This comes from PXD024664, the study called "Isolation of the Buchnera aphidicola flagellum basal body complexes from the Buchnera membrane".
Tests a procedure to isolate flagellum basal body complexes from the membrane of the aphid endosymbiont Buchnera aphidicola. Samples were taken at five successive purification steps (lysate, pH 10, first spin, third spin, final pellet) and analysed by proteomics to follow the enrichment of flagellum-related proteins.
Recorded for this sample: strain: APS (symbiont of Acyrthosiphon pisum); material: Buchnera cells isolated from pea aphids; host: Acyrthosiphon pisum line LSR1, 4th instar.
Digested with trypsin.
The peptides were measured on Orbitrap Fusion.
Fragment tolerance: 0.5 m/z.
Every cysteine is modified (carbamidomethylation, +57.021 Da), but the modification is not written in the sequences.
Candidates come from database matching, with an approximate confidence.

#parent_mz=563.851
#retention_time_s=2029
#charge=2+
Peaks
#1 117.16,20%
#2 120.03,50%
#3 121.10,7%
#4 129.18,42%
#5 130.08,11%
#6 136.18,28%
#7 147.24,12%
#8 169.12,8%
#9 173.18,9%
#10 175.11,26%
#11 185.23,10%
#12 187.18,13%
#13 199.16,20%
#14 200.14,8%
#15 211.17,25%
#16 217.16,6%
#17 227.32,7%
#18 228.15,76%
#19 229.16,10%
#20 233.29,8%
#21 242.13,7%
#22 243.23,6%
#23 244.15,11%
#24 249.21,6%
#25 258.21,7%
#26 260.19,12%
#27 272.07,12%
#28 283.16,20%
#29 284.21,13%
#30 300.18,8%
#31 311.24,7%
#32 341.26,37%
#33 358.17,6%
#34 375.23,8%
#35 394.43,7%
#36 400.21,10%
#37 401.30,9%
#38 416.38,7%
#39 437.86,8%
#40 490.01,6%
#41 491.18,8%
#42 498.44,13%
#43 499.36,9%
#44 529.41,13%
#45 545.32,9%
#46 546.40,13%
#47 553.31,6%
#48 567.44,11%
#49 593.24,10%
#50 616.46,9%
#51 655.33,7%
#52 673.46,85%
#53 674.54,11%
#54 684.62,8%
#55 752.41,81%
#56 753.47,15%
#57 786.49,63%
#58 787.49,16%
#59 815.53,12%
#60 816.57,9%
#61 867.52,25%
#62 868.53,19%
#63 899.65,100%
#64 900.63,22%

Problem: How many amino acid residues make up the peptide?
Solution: 11 residues long.

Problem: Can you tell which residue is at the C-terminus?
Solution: Arginine [R].

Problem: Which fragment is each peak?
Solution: y1 = 175.11, y3 = 401.30, y5 = 529.41, y6 = 616.46, y7 = 673.46, y8 = 786.49, y9 = 899.65, b2 = 228.15, b3 = 341.26, b2-NH3 = 211.17, y7 M+1 = 674.54, y8 M+1 = 787.49, y9 M+1 = 900.63

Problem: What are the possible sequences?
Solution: VQLIGSGAILR (confidence 99%)

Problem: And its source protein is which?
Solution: Pyruvate dehydrogenase E1 component (aceE, P57301), residues 727 to 737.

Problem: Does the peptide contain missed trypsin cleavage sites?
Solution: No.